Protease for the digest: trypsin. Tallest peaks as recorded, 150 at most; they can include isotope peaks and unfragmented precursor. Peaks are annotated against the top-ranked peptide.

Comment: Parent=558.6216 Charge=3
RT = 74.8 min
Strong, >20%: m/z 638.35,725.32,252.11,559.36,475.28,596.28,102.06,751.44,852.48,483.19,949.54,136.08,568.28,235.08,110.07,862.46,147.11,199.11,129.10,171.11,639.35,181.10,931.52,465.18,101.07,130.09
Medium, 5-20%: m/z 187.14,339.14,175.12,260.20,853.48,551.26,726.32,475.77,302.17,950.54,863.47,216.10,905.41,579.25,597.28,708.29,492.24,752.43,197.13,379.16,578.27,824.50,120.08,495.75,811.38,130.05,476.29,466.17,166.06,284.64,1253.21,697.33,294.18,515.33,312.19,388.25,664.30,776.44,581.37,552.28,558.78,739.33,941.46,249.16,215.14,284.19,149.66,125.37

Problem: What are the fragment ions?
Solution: 147.11 y1 +K | 260.20 y2 +I | 388.25 y3 +Q | 475.28 y4 +S | 638.35 y5 +Y | 751.44 y6 +I | 852.48 y7 +T | 949.54 y8 +P | 252.11 b2 +NH | 339.14 b3 +S | 483.19 b5 +SG | 596.28 b6 +L | 725.32 b7 +E | 129.10 y1-H2O | 130.09 y1-NH3 | 931.52 y8-H2O | 235.08 b2-NH3 | 465.18 b5-H2O | 466.17 b5-NH3 | 578.27 b6-H2O | 579.25 b6-NH3 | 708.29 b7-NH3 | 905.41 b9-H2O | 568.28 a6 | 697.33 a7 | 171.11 int(GL) | 181.10 int(PT-H2O) | 187.14 int(TI-CO) | 197.13 int(TI-H2O) | 199.11 int(PT) | 215.14 int(TI) | 216.10 int(SQ) | 379.16 int(YSQ) | 492.24 int(IYSQ) | 101.07 Imm-Q | 102.06 Imm-E | 110.07 Imm-H | 136.08 Imm-Y | 597.28 b6 iso1 | 639.35 y5 iso1 | 853.48 y7 iso1 | 950.54 y8 iso1

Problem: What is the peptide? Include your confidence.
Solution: NHSSGLEPTIYSQIK (firm, 99%)

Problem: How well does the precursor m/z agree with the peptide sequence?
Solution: The mass error is +0.5 ppm, as the calculated m/z is 558.6213.

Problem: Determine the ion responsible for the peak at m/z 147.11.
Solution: mz=147.11; ion=y1; description=the last residue (K), charge 1+